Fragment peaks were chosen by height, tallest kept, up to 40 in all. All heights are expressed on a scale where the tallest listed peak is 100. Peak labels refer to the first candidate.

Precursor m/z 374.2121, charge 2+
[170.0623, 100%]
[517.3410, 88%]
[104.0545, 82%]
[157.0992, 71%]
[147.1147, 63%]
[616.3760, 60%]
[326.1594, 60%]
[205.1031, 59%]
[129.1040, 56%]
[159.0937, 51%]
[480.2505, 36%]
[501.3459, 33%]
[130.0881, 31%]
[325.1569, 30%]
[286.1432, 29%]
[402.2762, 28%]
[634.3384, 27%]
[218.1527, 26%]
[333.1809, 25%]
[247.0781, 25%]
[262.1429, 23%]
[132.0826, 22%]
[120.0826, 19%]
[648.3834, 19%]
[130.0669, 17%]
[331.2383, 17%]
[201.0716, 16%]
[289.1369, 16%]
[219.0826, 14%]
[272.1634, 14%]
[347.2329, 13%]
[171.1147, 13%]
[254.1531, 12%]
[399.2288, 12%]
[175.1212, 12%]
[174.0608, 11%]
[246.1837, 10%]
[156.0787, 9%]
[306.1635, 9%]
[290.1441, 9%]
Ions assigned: immonium M 104.0545, y1-H2O 129.1040, y1-NH3 130.0881, y1 147.1147, y2 218.1527, a2 219.0826, b2 247.0781, DVA internal 286.1432, y3 331.2383, DVAL internal 399.2288, y4 402.2762, y5 501.3459, y6 616.3760
Top hit: MDVALAK [99%]
Elemental formula: C32H58N8O10S | Theoretical neutral mass: 746.3997 Da | Precursor error: +13.3 ppm | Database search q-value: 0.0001 | Order not fixed by the main ion series: none

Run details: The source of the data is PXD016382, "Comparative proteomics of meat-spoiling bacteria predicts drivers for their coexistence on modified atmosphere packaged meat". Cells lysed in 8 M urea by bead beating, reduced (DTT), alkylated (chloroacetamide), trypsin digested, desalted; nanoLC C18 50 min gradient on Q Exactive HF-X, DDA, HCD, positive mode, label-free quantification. Sample conditions: material: bacterial cells; medium: meat simulation medium; time: exponential growth phase. The peptides result from digestion with trypsin. Data were collected with HCD fragmentation on Q Exactive HF-X.